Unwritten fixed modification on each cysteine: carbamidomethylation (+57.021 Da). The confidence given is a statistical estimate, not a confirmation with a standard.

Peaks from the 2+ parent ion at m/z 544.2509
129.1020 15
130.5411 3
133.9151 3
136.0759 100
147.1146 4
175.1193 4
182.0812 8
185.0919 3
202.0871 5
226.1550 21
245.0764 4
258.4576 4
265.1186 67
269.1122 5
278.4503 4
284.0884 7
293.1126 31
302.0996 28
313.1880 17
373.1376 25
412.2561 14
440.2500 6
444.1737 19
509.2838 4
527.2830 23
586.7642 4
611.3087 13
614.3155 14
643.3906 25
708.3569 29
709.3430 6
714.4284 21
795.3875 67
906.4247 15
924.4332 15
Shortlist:
1. YESPKVDSY 99%
Chemical formula: C49H70N10O18
Protein match: NADH dehydrogenase [ubiquinone] iron-sulfur protein 5 (LOC113505559, A0A7E5WUC1)
Position in protein: 92-100
Species: Trichoplusia ni
Order not shown by the fragments: K5-D7
Marked peaks:
129.1020 15 ?
130.5411 3 ?
133.9151 3 ?
136.0759 100 immonium Y
147.1146 4 ?
175.1193 4 ?
182.0812 8 y1
185.0919 3 SP internal
202.0871 5 ?
226.1550 21 PK internal
245.0764 4 ?
258.4576 4 ?
265.1186 67 a2
269.1122 5 y2
278.4503 4 ?
284.0884 7 ?
293.1126 31 b2
302.0996 28 ?
313.1880 17 SPK internal
373.1376 25 ?
412.2561 14 SPKV internal
440.2500 6 PKVD internal
444.1737 19 ?
509.2838 4 ?
527.2830 23 PKVDS internal
586.7642 4 ?
611.3087 13 y5
614.3155 14 ?
643.3906 25 ?
708.3569 29 y6
709.3430 6 ?
714.4284 21 ?
795.3875 67 y7
906.4247 15 b8
924.4332 15 y8

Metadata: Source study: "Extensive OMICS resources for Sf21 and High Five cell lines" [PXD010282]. Organisms in this study: Spodoptera frugiperda and Trichoplusia ni. Experimental condition: strain: High Five; material: cells; extract: tryptic peptides, high pH reversed-phase prefractionated; method: MaxQuant Andromeda peak list, HCD FTMS. The digestion used trypsin. Peaks come from MaxQuant's processed lists, in which most multiply charged fragments are given as 1+.